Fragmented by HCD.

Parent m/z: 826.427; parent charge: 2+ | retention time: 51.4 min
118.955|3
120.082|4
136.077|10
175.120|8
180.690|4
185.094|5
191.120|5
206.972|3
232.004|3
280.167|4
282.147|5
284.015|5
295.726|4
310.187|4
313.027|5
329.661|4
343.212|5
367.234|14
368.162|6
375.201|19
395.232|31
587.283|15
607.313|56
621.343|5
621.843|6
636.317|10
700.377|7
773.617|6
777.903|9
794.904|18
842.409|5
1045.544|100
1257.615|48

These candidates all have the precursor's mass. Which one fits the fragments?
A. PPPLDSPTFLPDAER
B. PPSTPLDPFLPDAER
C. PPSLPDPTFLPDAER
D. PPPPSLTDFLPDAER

The answer is C.

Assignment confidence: 0.99
Fragment matches: {"y1": 175.120, "y3": 375.201, "y5": 587.283, "y9": 1045.544, "y11": 1257.615, "y14++": 777.903, "b3": 282.147, "b4": 395.232, "b6": 607.313, "a4": 367.234, "internal PS": 185.094, "immonium F": 120.082}